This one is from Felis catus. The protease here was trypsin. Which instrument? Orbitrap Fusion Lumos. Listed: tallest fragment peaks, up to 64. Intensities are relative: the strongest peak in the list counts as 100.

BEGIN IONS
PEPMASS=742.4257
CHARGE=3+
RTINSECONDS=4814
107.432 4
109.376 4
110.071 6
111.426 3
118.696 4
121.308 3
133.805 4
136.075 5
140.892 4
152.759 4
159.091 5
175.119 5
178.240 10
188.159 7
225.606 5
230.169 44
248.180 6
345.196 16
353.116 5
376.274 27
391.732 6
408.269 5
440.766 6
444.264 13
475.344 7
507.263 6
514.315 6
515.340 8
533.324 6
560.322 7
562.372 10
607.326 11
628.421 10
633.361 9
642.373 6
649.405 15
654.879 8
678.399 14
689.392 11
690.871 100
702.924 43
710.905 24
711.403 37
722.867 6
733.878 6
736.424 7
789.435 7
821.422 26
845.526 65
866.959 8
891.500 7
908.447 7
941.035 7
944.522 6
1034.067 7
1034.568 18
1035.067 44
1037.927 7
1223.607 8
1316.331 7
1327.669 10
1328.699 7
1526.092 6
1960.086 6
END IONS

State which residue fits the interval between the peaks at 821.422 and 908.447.
A residue mass of 87.032, that of serine (S), matches the observed gap of 87.025.

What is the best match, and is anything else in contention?
1. (tmt)-DVYVDSK(tmt)DPVSSVK(tmt): 0.99

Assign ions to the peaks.
136.075 is imm(Y), 230.169 is whole tag, 345.196 is b1, 376.274 is y1, 444.264 is b2, 475.344 is y2, 560.322 is internal DSK(tmt), 562.372 is y3, 607.326 is b3, 633.361 is b7^2, 649.405 is y4, 690.871 is b8^2, 702.924 is y9^2, 736.424 is p-18^3, 821.422 is b5, 845.526 is y6, 866.959 is b12-18^2, 891.500 is y12^2, 908.447 is b6, 941.035 is y13^2

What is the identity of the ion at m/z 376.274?
That peak, m/z 376.274, is y1: the last residue (K), charge 1+.

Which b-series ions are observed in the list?
b1, b2, b3, b5, b6, b7 and b8.